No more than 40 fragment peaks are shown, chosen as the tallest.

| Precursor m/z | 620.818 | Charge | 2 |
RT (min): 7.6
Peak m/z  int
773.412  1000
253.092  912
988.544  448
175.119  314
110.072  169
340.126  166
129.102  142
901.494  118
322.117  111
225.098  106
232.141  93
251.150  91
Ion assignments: y1 175.119, y7 773.412, y8 901.494, y9 988.544, b2 253.092, b3 340.126, b3-H2O 322.117, a2 225.098, immonium H 110.072
Top candidate: DHSKPGTTLER
How sure: 0.90
Calculated monoisotopic mass: 1239.6208 Da; Explained intensity: 91%; Backbone bonds with an ion: 4 of 10; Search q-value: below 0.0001; Protein: Aldose 1-epimerase family protein (MXAN_5892, Q1CZZ4); Residues: 208-218

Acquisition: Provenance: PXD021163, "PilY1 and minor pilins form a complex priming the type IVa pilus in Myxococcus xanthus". The sample analysed here came from Myxococcus xanthus DK 1622. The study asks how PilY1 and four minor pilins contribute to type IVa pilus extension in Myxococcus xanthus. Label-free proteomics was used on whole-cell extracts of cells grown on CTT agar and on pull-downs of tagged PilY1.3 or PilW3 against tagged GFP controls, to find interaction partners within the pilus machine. Sample conditions: strain: DK1622 derivative. Digestion protease: trypsin. What were the spectra measured on? Q Exactive.